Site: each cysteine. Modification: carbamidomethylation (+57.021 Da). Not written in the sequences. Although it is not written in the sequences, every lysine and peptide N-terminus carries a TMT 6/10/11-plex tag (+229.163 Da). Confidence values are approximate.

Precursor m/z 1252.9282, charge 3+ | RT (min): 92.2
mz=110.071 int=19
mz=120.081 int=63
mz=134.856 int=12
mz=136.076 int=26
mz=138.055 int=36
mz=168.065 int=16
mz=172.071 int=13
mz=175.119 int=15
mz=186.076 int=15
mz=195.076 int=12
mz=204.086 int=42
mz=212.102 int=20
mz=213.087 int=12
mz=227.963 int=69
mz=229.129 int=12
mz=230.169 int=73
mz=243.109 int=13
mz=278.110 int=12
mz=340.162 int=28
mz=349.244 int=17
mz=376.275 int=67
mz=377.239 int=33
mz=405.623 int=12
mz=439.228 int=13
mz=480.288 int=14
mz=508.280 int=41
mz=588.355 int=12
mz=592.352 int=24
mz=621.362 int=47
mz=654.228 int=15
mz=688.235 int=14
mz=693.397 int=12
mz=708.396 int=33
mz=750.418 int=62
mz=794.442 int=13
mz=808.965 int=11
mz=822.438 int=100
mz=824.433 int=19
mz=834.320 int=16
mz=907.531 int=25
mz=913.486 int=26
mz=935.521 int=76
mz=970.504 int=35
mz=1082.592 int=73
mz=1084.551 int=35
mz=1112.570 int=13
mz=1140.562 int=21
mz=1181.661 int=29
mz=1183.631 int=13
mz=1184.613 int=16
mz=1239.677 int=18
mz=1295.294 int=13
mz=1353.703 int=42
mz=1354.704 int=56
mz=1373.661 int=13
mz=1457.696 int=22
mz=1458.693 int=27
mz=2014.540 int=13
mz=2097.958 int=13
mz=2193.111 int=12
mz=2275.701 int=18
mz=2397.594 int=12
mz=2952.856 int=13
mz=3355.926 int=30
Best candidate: FMLSNIFVGDPNQCGNYINCVNGYGTSEK - 99%
Molecular formula: C158[13C]8H252N40[15N]2O51S3
Monoisotopic mass: 3755.7788 Da
Share of listed intensity explained: 66%
Cleavages seen: 17 of 28
From protein: RE22940p (Dmel\CG6933, Q9VW94)
Protein positions: 162-190
Observed mass: 3755.763 Da
Peak annotations:
120.081  imm F
136.076  imm Y
172.071  internal GN
212.102  internal PN
213.087  internal DP
230.169  whole tag
243.109  internal NQ
340.162  internal PNQ
349.244  a1
376.275  y1
377.239  b1
480.288  a2
508.280  b2
592.352  y3
621.362  b3
693.397  y4
708.396  b4
750.418  y5
794.442  a5
822.438  b5
907.531  a6
913.486  y6
935.521  b6
970.504  y7
1082.592  b7
1084.551  y8
1181.661  b8
1353.703  b10
1354.704  b10 M+1
1457.696  y11
1458.693  y11 M+1

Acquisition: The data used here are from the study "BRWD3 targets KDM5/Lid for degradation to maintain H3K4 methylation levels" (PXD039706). The sample under study is from Drosophila melanogaster. Sample conditions: material: embryos; time: 18-24 h after egg laying; extract: anti-HA immunoprecipitation; mixed conditions: BRWD3-HA IP and Oregon-R control IP, 3 replicates each. The protease used was trypsin. Mass spectrometer: Orbitrap Fusion. Fragmentation method: HCD.